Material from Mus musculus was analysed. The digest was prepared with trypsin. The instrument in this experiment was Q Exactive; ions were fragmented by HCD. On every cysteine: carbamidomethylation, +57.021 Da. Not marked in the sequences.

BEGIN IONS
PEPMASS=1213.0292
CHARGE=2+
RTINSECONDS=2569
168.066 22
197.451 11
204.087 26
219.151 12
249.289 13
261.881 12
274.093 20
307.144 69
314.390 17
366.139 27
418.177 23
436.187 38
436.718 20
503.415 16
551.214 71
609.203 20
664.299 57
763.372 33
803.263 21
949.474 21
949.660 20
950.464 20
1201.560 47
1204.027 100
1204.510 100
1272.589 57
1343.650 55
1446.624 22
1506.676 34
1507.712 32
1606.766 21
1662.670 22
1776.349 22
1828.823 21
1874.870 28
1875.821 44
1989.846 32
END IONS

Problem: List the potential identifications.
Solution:
  ESNSNQCVYAAHN(+0.98)SVVIDECK 95%

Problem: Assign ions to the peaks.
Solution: y2 at 307.144, y3-H2O at 418.177, y3 at 436.187, y4 at 551.214, y5 at 664.299, y6 at 763.372, b7-NH3 at 803.263, y8 at 949.474, y10 at 1201.560, p-H2O++ at 1204.027, p-NH3++ at 1204.510, y11 at 1272.589, y12 at 1343.650, y13 at 1506.676, b15 at 1662.670, b17 at 1874.870, y16-H2O at 1875.821, b18 at 1989.846

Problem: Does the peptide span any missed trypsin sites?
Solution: Zero missed sites.

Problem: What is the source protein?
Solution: Excitatory amino acid transporter 2 (Slc1a2, P43006), residues 529 to 549 (shared; other genes: 1).

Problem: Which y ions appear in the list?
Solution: y2, y3, y4, y5, y6, y8, y10, y11, y12 and y13.